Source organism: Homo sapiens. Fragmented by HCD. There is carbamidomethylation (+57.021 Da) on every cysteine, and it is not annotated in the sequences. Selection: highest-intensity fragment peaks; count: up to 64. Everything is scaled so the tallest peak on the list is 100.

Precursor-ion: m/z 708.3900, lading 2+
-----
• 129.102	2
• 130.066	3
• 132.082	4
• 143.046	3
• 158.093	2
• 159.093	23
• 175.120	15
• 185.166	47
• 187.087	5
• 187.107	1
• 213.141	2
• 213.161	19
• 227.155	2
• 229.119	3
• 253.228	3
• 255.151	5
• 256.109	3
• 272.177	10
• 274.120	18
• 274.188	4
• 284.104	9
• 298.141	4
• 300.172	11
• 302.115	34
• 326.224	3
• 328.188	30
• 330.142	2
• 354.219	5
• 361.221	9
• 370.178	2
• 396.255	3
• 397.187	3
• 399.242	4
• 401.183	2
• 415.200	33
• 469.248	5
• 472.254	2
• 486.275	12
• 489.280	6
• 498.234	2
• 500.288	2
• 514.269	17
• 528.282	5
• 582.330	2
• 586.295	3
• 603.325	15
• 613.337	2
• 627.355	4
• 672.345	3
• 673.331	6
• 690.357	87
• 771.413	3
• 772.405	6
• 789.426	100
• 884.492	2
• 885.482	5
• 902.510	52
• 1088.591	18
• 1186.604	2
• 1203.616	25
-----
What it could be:
1. VIDWLVSNQSVR	0.99
Modified residues: none
Matched intensity: 89%
Bonds covered: 10 of 11
Organism: Homo sapiens
Assigned peaks:
789.426 → y7
690.357 → y6
902.510 → y8
185.166 → a2
302.115 → internal-DW
415.200 → internal-IDW
328.188 → b3
1203.616 → y10
159.093 → W immonium
213.161 → b2
1088.591 → y9
274.120 → internal-DW-CO
514.269 → b4
603.325 → y5
175.120 → y1
486.275 → a4
300.172 → internal-WL
272.177 → internal-WL-CO
361.221 → y3
772.405 → y7-NH3
489.280 → y4
673.331 → y6-NH3
885.482 → y8-NH3
528.282 → internal-IDWL
274.188 → y2
399.242 → internal-WLV
627.355 → b5
771.413 → y7-H2O
586.295 → y5-NH3
229.119 → internal-ID
672.345 → y6-H2O
472.254 → y4-NH3
330.142 → internal-SNQ
158.093 → y1-NH3
884.492 → y8-H2O
187.107 → internal-VS